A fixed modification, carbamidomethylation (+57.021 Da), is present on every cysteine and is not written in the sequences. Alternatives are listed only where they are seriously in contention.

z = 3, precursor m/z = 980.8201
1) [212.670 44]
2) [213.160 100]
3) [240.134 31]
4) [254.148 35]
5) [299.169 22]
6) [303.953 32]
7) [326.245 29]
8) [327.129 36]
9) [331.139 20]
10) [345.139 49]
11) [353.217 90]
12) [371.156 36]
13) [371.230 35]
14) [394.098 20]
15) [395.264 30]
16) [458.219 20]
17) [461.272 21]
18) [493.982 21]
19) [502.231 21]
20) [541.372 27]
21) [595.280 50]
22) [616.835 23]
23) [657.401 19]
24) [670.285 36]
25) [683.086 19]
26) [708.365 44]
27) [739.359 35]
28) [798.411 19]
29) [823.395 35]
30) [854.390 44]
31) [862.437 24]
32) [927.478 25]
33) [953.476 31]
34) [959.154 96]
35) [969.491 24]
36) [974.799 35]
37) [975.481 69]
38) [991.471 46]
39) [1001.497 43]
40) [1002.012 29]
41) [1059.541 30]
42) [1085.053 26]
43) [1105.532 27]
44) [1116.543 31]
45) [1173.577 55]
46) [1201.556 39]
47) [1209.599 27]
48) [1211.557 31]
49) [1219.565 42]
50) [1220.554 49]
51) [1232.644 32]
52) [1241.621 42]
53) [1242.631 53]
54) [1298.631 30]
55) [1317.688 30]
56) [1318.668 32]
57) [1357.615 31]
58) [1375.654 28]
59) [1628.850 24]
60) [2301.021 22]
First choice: DTQLHLDDALRGQ[+0.9840]EDLKEQLAM[+15.9949]VER (about even, 55%); else DTQLHLDDALRGQEDLKEQLAM[+15.9949]VER via the M+1 peak (less likely, 20%)
Either deamidation, or the instrument picked a heavier isotope.
Explained peaks for the first candidate:
1) [212.670 44] <none>
2) [213.160 100] <none>
3) [240.134 31] <none>
4) [254.148 35] <none>
5) [299.169 22] <none>
6) [303.953 32] <none>
7) [326.245 29] <none>
8) [327.129 36] <b3-H2O+>
9) [331.139 20] <none>
10) [345.139 49] <b3+>
11) [353.217 90] <internal-LKE-H2O>
12) [371.156 36] <none>
13) [371.230 35] <internal-LKE>
14) [394.098 20] <none>
15) [395.264 30] <none>
16) [458.219 20] <b4+>
17) [461.272 21] <none>
18) [493.982 21] <none>
19) [502.231 21] <none>
20) [541.372 27] <none>
21) [595.280 50] <b5+>
22) [616.835 23] <y10++>
23) [657.401 19] <none>
24) [670.285 36] <none>
25) [683.086 19] <none>
26) [708.365 44] <b6+>
27) [739.359 35] <none>
28) [798.411 19] <none>
29) [823.395 35] <b7+>
30) [854.390 44] <none>
31) [862.437 24] <y7+>
32) [927.478 25] <y8-CH4SO+>
33) [953.476 31] <none>
34) [959.154 96] <none>
35) [969.491 24] <none>
36) [974.799 35] <p-H2O+++>
37) [975.481 69] <b17++>
38) [991.471 46] <y8+>
39) [1001.497 43] <none>
40) [1002.012 29] <y17++>
41) [1059.541 30] <y18++>
42) [1085.053 26] <none>
43) [1105.532 27] <b10-NH3+>
44) [1116.543 31] <none>
45) [1173.577 55] <y20++>
46) [1201.556 39] <none>
47) [1209.599 27] <none>
48) [1211.557 31] <none>
49) [1219.565 42] <none>
50) [1220.554 49] <none>
51) [1232.644 32] <y10+>
52) [1241.621 42] <none>
53) [1242.631 53] <none>
54) [1298.631 30] <y22++>
55) [1317.688 30] <none>
56) [1318.668 32] <none>
57) [1357.615 31] <none>
58) [1375.654 28] <none>
59) [1628.850 24] <none>
60) [2301.021 22] <none>

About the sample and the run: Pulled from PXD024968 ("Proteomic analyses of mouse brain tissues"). The sample under study is from Mus musculus. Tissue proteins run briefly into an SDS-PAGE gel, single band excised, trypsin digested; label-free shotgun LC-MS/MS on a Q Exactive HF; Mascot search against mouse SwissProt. Proteins were subjected to digestion with trypsin. The instrument was Q Exactive HF, and the fragmentation method was HCD.